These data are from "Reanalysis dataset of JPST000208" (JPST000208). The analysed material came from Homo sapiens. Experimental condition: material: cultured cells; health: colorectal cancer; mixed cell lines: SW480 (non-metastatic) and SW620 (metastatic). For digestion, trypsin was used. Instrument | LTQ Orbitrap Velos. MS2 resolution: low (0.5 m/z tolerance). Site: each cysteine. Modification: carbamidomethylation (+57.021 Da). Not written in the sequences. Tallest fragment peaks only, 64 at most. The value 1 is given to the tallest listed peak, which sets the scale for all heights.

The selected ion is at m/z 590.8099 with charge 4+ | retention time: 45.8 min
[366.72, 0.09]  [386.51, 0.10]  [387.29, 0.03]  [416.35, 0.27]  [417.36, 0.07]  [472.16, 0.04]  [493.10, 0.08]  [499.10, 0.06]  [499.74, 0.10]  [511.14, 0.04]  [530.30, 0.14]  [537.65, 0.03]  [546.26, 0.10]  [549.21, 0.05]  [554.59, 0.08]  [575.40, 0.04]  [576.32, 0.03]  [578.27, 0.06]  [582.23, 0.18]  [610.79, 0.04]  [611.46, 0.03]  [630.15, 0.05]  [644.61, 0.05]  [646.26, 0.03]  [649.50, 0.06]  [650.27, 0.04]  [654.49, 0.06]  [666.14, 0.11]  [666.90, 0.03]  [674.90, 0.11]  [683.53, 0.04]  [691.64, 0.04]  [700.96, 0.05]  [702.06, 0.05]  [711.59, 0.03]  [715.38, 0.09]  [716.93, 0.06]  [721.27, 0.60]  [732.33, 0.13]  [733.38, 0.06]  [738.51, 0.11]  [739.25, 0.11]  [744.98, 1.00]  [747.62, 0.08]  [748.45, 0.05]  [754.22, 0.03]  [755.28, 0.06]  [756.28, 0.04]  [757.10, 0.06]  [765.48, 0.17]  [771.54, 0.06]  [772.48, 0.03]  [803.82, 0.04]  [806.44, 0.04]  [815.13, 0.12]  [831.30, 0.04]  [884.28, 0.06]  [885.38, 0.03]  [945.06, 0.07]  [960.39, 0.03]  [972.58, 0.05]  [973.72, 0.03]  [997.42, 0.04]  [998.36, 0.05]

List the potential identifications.
#1 KAGGTGPGEEKQFLEVWEKNR	0.99

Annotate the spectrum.
m/z 366.72: y5^2
m/z 416.35: y6^2
m/z 472.16: b6
m/z 546.26: y4
m/z 674.90: y10^2
m/z 715.38: y5-NH3 or y19-H2O^3
m/z 721.27: y19^3
m/z 732.33: y5
m/z 733.38: y5 M+1
m/z 744.98: y20^3
m/z 755.28: b9
m/z 765.48: b15^2
m/z 815.13: b16^2
m/z 831.30: y6
m/z 884.28: b10
m/z 885.38: b10 M+1
m/z 960.39: y7

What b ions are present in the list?
b6, b9, b10, b15 and b16.

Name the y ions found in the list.
y4, y5, y6, y7, y10, y19 and y20.